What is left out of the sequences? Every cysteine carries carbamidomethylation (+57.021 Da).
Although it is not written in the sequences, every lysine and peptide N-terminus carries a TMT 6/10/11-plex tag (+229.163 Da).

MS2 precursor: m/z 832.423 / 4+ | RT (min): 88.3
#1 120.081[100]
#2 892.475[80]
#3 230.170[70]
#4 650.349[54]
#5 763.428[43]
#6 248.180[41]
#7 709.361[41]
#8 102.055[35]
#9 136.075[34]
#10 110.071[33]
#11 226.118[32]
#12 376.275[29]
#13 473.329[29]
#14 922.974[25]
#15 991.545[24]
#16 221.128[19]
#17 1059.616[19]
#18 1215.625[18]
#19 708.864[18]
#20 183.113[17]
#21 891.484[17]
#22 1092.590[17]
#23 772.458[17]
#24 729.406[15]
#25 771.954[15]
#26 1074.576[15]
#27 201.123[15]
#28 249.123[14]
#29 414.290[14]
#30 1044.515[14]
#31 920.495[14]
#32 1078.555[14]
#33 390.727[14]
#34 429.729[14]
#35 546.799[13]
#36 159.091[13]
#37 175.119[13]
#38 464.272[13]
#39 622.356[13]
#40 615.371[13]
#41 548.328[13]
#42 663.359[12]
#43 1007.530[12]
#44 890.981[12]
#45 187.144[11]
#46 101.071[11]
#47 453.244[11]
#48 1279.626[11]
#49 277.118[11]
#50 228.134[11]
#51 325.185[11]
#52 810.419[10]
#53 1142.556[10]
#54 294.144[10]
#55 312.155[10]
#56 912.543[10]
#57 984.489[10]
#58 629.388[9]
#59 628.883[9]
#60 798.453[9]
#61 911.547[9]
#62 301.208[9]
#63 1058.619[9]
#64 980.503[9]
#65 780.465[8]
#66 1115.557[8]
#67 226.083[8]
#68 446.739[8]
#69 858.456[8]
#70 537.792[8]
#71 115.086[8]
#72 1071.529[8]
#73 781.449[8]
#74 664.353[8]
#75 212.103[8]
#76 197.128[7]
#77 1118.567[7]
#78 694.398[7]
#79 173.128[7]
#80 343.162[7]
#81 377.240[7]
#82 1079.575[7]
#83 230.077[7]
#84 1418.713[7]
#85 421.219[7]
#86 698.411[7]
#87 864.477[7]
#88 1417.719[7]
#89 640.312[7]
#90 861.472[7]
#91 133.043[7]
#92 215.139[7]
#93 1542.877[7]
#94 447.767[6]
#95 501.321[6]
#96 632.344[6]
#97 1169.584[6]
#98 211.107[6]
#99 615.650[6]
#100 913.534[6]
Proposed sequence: FSWIEVTFENPQVQIHASPEHVVM(ox)TR (0.98)
Theoretical neutral mass: 3325.6757 Da
Matched intensity: 50%
Bond coverage: 16 of 25
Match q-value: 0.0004
From protein: Inter-alpha-trypsin inhibitor heavy chain H4 (ITIH4, Q3T052)
Organism: Bos taurus
Fragment annotation: Imm-F = 120.08; b_5 = 892.48; whole tag = 230.17; b_3 = 650.35; b_4 = 763.43; Imm-E = 102.06; Imm-H = 110.07; y_16^2+ = 922.97; b_6 = 991.55; y_11-64 = 1215.63; y_16-64^2+ isotope = 891.48; b_7 = 1092.59; b_7-18 = 1074.58; y_18^2+ = 1044.52; y_8-64 = 920.50; y_10-64 = 1078.56; Imm-W = 159.09; y_1 = 175.12; b_2 = 464.27; a_3 = 622.36; y_9-64 = 1007.53; y_16-64^2+ = 890.98; Imm-Q = 101.07; internal PQVQ = 453.24; y_11 = 1279.63; internal PQV = 325.19; y_14^2+ = 810.42; y_10 = 1142.56; y_8 = 984.49; y_9 = 1071.53; y_3^2+ = 212.10; y_6-64 = 694.40; b_1 = 377.24; a_5 = 864.48; y_11^2+ = 640.31; b_3-18 = 632.34; y_16^3+ = 615.65

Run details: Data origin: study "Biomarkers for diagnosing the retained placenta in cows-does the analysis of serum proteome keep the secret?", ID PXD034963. The sample comes from Bos taurus. Recorded for this sample: material: serum; time: 12-24 h after calving; mixed groups: retained placenta and physiologic puerperium samples plus pooled internal standard. Digestion protease: trypsin. The spectra were recorded on Q Exactive.